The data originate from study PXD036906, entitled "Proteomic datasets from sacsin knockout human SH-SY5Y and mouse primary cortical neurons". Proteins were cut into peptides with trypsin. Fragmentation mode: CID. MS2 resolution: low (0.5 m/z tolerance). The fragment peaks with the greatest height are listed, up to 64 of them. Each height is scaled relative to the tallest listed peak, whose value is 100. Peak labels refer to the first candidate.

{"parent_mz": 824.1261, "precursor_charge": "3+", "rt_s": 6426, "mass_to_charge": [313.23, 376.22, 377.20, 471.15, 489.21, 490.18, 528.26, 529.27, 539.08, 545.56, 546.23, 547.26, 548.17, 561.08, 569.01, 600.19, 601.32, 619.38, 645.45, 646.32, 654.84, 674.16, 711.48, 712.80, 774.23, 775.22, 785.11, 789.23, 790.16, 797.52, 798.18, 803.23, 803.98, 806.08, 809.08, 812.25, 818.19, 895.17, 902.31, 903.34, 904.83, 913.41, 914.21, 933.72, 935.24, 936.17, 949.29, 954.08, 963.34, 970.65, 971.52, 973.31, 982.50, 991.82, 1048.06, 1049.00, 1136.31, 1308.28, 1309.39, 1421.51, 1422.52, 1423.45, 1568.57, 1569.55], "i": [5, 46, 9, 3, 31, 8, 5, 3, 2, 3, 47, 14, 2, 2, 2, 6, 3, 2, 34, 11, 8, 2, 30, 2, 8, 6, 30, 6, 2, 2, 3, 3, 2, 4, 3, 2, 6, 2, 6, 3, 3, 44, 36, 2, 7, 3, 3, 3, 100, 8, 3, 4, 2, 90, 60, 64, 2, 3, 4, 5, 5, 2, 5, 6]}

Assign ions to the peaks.
376.22: y1 +K(+229.16), 489.21: y2 +L, 546.23: y3 +G, 645.45: y4 +V, 774.23: y5 +E, 902.31: y6 +Q, 471.15: b2 +(+229.16)-QL, 600.19: b3 +E, 973.31: b6 +PEF, 1136.31: b7 +Y, 619.38: b8++ +T, 654.84: b9++ +A, 1421.51: b10 +L, 711.48: b10++, 1568.57: b11 +F, 785.11: b11++, 913.41: b13++ +QE, 963.34: b14++ +V, 991.82: b15++ +G, 1048.06: b16++ +L, 528.26: y3-H2O, 982.50: b15-H2O++, 818.19: prec-H2O+++, 377.20: y1 13C, 490.18: y2 13C, 547.26: y3 13C, 601.32: b3 13C, 646.32: y4 13C, 903.34: y6 13C, 1422.52: b10 13C

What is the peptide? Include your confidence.
(+229.16)-QLEPEFYTALFQEVGLK(+229.16)
Confidence: confident, 99%

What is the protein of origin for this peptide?
Ral GTPase-activating protein subunit beta (Ralgapb, Q8BQZ4), residues 1464 to 1480.

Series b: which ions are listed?
b2, b3, b6, b7, b8, b9, b10, b11, b13, b14, b15 and b16.